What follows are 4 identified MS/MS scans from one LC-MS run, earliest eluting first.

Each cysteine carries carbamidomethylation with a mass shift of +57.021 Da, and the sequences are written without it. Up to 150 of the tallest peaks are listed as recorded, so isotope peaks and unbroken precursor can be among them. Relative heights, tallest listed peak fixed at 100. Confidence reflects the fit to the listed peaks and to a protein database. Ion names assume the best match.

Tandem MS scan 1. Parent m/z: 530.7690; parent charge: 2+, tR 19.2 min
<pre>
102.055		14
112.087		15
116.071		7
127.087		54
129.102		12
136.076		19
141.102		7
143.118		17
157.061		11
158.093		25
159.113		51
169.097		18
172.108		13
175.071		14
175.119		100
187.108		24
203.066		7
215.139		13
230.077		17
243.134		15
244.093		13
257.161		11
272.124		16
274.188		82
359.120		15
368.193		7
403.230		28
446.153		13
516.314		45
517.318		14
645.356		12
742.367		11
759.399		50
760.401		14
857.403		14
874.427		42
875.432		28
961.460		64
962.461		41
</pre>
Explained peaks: 175.119 = y1+; 274.188 = y2+; 403.230 = y3+; 516.314 = y4+; 645.356 = y5+; 759.399 = y6+; 874.427 = y7+; 961.460 = y8+; 187.108 = b2+; 158.093 = y1-NH3+; 257.161 = y2-NH3+; 742.367 = y6-NH3+; 857.403 = y7-NH3+; 169.097 = b2-H2O+; 159.113 = a2+; 175.071 = SD-CO internal; 203.066 = SD internal; 215.139 = EL-CO internal; 230.077 = DN internal; 243.134 = EL internal; 244.093 = NE internal; 359.120 = DNE internal; 446.153 = SDNE internal; 102.055 = imm(E); 112.087 = imm(R-NH3); 517.318 = y4+ 13C; 760.401 = y6+ 13C; 875.432 = y7+ 13C; 962.461 = y8+ 13C
Likeliest peptide: VSDNELEVR
Confidence: 99%
Modifications: none
Chemical formula: C43H73N13O18
Monoisotopic mass: 1059.5197 Da
Error: +3.6 ppm

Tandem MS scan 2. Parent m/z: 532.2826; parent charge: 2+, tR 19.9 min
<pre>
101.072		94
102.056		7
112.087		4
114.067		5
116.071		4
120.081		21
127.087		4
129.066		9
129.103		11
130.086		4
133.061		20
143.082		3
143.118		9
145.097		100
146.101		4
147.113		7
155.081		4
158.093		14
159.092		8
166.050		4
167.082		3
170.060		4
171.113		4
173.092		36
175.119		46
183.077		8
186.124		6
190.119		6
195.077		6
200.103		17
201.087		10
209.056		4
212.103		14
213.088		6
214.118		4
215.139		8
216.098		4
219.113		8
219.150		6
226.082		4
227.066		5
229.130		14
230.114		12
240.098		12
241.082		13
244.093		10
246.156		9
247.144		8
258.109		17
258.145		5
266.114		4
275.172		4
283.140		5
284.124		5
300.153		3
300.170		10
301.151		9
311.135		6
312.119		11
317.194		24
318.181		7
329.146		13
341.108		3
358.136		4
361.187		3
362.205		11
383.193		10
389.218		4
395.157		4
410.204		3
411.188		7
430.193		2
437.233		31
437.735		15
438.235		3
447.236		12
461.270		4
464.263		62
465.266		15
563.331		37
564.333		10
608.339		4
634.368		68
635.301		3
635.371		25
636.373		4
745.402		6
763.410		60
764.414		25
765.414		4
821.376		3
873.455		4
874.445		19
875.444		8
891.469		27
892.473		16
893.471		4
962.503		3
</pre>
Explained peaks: 175.119 = y1+; 246.156 = y2+; 317.194 = y3+; 464.263 = y4+; 563.331 = y5+; 634.368 = y6+; 763.410 = y7+; 891.469 = y8+; 962.503 = y9+; 173.092 = b2+; 301.151 = b3+; 430.193 = b4+; 158.093 = y1-NH3+; 229.130 = y2-NH3+; 300.170 = y3-NH3+; 447.236 = y4-NH3+; 745.402 = y7-H2O+; 873.455 = y8-H2O+; 874.445 = y8-NH3+; 437.233 = y8-H2O++; 155.081 = b2-H2O+; 283.140 = b3-H2O+; 284.124 = b3-NH3+; 145.097 = a2+; 143.082 = AA internal; 143.118 = AV-CO internal; 171.113 = AV internal; 183.077 = EA-H2O internal; 200.103 = AQ internal; 201.087 = EA internal; 219.113 = FA internal; 219.150 = VF-CO internal; 230.114 = QE-CO internal; 240.098 = QE-H2O internal; 247.144 = VF internal; 258.109 = QE internal; 300.153 = EAV internal; 311.135 = AQE-H2O internal; 318.181 = AVF internal; 329.146 = AQE internal; 389.218 = AVFA internal; 101.072 = imm(Q); 102.056 = imm(E); 112.087 = imm(R-NH3); 120.081 = imm(F); 146.101 = a2+ 13C; 437.735 = y8-H2O++ 13C; 438.235 = y8-H2O++ 13C2; 465.266 = y4+ 13C; 564.333 = y5+ 13C; 635.371 = y6+ 13C; 636.373 = y6+ 13C2; 764.414 = y7+ 13C; 765.414 = y7+ 13C2; 875.444 = y8-NH3+ 13C; 892.473 = y8+ 13C; 893.471 = y8+ 13C2
Likeliest peptide: TAQEAVFAAR
Confidence: 99%
Modifications: none
Chemical formula: C46H74N14O15
Monoisotopic mass: 1062.5458 Da
Error: +4.5 ppm
Another precursor seems to contribute: DQNVFVSQK (2+), giving 147.113 = y1+; 244.093 = b2+; 275.172 = y2+; 358.136 = b3+; 362.205 = y3+; 461.270 = y4+; 608.339 = y5+

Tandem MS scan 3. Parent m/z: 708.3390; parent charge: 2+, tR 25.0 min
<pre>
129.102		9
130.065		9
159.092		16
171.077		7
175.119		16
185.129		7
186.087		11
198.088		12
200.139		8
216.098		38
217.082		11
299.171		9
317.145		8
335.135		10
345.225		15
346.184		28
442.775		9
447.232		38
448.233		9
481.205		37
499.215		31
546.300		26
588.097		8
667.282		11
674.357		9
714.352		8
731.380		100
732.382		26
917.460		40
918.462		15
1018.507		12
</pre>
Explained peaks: 175.119 = y1+; 346.184 = y4+; 447.232 = y5+; 546.300 = y6+; 674.357 = y7+; 731.380 = y8+; 917.460 = y9+; 1018.507 = y10+; 499.215 = b5+; 714.352 = y8-NH3+; 481.205 = b5-H2O+; 667.282 = b6-H2O+; 186.087 = GQ internal; 198.088 = TN-H2O internal; 216.098 = TN internal; 317.145 = TNT internal; 159.092 = imm(W); 448.233 = y5+ 13C; 732.382 = y8+ 13C; 918.462 = y9+ 13C
Likeliest peptide: (pyro)-QATNTWGQVTGGGR
Confidence: 99%
Modifications: cyclisation to pyroglutamate on the N-terminus
Chemical formula: C59H90N20O21
Monoisotopic mass: 1414.6589 Da
Error: +3.2 ppm

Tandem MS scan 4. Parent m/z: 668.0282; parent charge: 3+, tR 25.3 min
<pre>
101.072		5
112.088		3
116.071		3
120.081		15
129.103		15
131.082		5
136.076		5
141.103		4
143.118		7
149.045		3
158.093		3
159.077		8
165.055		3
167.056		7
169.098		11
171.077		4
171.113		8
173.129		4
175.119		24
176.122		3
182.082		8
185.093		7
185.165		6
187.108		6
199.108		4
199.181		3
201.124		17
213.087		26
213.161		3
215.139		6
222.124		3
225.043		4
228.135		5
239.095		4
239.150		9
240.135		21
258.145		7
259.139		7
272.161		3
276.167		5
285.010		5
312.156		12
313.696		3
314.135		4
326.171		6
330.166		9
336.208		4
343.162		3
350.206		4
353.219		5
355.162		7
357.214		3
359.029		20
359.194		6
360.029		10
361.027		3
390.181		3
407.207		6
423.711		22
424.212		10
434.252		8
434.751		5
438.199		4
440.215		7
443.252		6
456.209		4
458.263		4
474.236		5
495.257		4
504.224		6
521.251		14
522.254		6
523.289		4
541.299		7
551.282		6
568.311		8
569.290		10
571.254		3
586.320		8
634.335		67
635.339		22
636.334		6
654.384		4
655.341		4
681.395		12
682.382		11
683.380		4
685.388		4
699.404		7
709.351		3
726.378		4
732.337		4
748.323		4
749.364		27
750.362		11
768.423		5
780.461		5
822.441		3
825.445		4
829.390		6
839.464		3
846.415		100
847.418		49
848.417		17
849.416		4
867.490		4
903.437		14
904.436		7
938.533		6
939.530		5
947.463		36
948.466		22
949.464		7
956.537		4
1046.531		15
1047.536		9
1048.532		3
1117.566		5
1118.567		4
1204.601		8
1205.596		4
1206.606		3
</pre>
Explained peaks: 175.119 = y1+; 276.167 = y2+; 407.207 = y3+; 521.251 = y4+; 634.335 = y5+; 749.364 = y6+; 846.415 = y7+; 423.711 = y7++; 947.463 = y8+; 474.236 = y8++; 1046.531 = y9+; 1117.566 = y10+; 1204.601 = y11+; 586.320 = b5+; 699.404 = b6+; 350.206 = b6++; 443.252 = b8++; 956.537 = b9+; 158.093 = y1-NH3+; 259.139 = y2-NH3+; 390.181 = y3-NH3+; 504.224 = y4-NH3+; 732.337 = y6-NH3+; 829.390 = y7-NH3+; 239.150 = b2-H2O+; 240.135 = b2-NH3+; 120.081 = b2-H2O++; 355.162 = b3-NH3+; 456.209 = b4-NH3+; 568.311 = b5-H2O+; 569.290 = b5-NH3+; 681.395 = b6-H2O+; 682.382 = b6-NH3+; 780.461 = b7-H2O+; 867.490 = b8-H2O+; 434.252 = b8-H2O++; 938.533 = b9-H2O+; 101.072 = a1+; 131.082 = SA-CO internal; 143.118 = AV-CO internal; 159.077 = SA internal; 169.098 = VS-H2O internal; 171.113 = AV internal; 173.129 = VT-CO internal; 185.093 = PD-CO internal; 185.165 = IV-CO internal; 187.108 = VS internal; 199.108 = TP internal; 201.124 = VT internal; 213.087 = PD internal; 213.161 = IV internal; 215.139 = TL internal; 228.135 = LN internal; 258.145 = VSA internal; 272.161 = AVT internal; 312.156 = DTL-H2O internal; 314.135 = TPD internal; 326.171 = PDL internal; 330.166 = DTL internal; 343.162 = DLN internal; 357.214 = VSAV internal; 359.194 = SAVT internal; 440.215 = PDLN internal; 458.263 = KDTL internal; 571.254 = PDLNM internal; 112.088 = imm(R-NH3); 176.122 = y1+ 13C; 424.212 = y7++ 13C; 434.751 = b8-H2O++ 13C; 522.254 = y4+ 13C; 635.339 = y5+ 13C; 683.380 = b6-NH3+ 13C; 750.362 = y6+ 13C; 847.418 = y7+ 13C; 848.417 = y7+ 13C2; 849.416 = y7+ 13C3; 939.530 = b9-H2O+ 13C; 948.466 = y8+ 13C; 949.464 = y8+ 13C2; 1047.536 = y9+ 13C; 1048.532 = y9+ 13C2; 1118.567 = y10+ 13C; 1205.596 = y11+ 13C; 1206.606 = y11+ 13C2
Likeliest peptide: QKDTLIVSAVTPDLNMTR
Confidence: 99%
Modifications: none
Chemical formula: C85H148N24O29S
Monoisotopic mass: 2001.0565 Da
Error: +3.1 ppm

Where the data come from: The peptides come from proteins digested with trypsin. The instrument used was Q Exactive.